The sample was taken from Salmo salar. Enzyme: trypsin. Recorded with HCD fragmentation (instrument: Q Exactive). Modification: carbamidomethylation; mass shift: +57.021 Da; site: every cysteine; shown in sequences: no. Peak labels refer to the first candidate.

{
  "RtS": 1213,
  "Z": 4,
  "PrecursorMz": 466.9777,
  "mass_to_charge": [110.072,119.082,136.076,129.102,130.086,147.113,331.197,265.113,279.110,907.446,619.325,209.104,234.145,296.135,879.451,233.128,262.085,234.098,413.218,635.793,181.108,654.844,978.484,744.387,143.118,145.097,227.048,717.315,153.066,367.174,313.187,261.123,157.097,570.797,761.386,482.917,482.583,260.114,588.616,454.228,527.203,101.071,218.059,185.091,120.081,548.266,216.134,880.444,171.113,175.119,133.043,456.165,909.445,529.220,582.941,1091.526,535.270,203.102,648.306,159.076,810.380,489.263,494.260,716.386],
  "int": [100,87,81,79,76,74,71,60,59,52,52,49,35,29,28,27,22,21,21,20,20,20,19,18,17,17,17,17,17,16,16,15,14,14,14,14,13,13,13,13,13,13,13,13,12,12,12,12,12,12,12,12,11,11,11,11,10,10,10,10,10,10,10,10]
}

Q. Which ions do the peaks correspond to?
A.
mz,ion
147.113,y1 +K
234.145,y2 +S
331.197,y3 +P
494.260,y4 +Y
489.263,y8^2
570.797,y9^2 +Y
619.325,y10^2 +P
413.218,y10^3
654.844,y11^2 +A
482.583,y12^3 +H
535.270,y14^3 +GT
588.616,y15^3 +C
262.085,b2 +TC
279.110,b5^2 +GTH
129.102,y1-H2O
130.086,y1-NH3
216.134,y2-H2O
313.187,y3-H2O
157.097,y3-H2O^2
159.076,internal GT
181.108,internal HA-CO
185.091,internal PS
209.104,internal HA
218.059,internal CG
233.128,internal PY-CO
261.123,internal PY
296.135,internal GTH
367.174,internal GTHA
456.165,internal CGTH
548.266,internal PYMR
744.387,internal PYMRPV
110.072,imm(H)
133.043,imm(C(cam))
136.076,imm(Y)
482.917,y12^3 13C

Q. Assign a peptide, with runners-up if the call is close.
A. TCGTHAPYMRPVYPSK [99%]

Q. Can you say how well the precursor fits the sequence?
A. Against the calculated m/z of 466.9763, the error is +3.0 ppm.

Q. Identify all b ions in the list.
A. b2 and b5.